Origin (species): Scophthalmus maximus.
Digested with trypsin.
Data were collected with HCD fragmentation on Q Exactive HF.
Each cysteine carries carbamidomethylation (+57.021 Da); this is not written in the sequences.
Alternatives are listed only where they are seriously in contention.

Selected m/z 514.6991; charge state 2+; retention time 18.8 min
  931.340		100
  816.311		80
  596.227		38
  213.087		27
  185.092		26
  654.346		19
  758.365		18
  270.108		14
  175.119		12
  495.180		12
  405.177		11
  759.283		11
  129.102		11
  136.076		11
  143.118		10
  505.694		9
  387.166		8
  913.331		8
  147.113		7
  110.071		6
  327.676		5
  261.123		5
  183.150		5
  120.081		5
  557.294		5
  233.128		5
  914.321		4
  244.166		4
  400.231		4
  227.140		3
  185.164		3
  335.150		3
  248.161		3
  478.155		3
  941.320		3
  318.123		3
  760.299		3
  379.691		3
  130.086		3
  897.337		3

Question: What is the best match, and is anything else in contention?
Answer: PDGYTCCR, firm

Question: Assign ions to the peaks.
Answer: 136.076 = imm Y; 175.119 = y1; 185.092 = a2; 213.087 = b2; 270.108 = b3; 318.123 = y2-17; 335.150 = y2; 478.155 = y3-17; 495.180 = y3; 505.694 = prec-18^2; 596.227 = y4; 816.311 = y6; 913.331 = y7-18; 914.321 = y7-17; 931.340 = y7

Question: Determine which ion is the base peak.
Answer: mz=931.340; ion=y7; description=the last 7 residues (DGYTCCR), charge 1+

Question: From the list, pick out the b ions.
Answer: b2 and b3.

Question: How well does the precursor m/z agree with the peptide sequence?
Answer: m/z (calc) = 514.6999; error = -1.5 ppm.

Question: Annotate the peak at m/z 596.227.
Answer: Ion y4 is the peak at m/z 596.227: the last 4 residues (TCCR), charge 1+.